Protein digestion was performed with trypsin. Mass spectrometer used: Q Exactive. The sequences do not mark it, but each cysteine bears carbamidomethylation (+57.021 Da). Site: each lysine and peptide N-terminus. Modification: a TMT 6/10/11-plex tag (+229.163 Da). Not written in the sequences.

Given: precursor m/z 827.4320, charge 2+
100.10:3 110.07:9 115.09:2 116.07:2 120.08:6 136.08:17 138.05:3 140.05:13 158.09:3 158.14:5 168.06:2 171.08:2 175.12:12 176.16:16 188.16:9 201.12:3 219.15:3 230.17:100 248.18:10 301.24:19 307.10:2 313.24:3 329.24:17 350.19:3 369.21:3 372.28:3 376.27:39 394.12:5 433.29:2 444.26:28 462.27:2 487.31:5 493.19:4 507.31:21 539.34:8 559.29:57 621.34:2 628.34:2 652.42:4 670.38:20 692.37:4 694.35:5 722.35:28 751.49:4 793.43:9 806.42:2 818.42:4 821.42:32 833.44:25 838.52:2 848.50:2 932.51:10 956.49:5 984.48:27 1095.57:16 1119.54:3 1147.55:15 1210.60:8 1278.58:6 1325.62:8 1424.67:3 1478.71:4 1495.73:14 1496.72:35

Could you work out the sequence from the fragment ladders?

From precursor m/z 827.4320 and charge 2+, the neutral mass comes to 1652.849 Da.

y ions: C-terminus first, starting mass water plus a proton (19.018):
y1 376.27: +357.25 = K(+229.16)
y2 507.31: +131.04 = M
y3 670.38: +163.07 = Y
y4 833.44: +163.06 = Y
y5 932.51: +99.07 = V
y6 1095.57: +163.06 = Y
y7 1210.60: +115.03 = D
y8 1325.62: +115.02 = D
Going from the last y ion to the whole peptide (MH+): 328.24 = V with the terminal +229.16

b series, N-terminal residue first, counted from a proton (1.007):
b1 329.24: +328.23 = V with the terminal +229.16
b2 444.26: +115.02 = D
b3 559.29: +115.03 = D
b4 722.35: +163.06 = Y
b5 821.42: +99.07 = V
b6 984.48: +163.06 = Y
b7 1147.55: +163.07 = Y
b8 1278.58: +131.03 = M
From the final b ion to the full peptide (MH+, water subtracted): 357.27 = K(+229.16)

The match is VDDYVYYMK (calculated mass 1652.853 Da).

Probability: 99%
Interpreted peaks:
mz,ion
136.08,immonium Y
230.17,cleaved tag
301.24,a1+
329.24,b1+
376.27,y1+
394.12,int(DDY)
444.26,b2+
493.19,int(DDYV)
507.31,y2+
559.29,b3+
670.38,y3+
694.35,a4+
722.35,b4+
793.43,a5+
818.42,precursor-H2O++
821.42,b5+
833.44,y4+
932.51,y5+
956.49,a6+
984.48,b6+
1095.57,y6+
1147.55,b7+
1210.60,y7+
1278.58,b8+
1325.62,y8+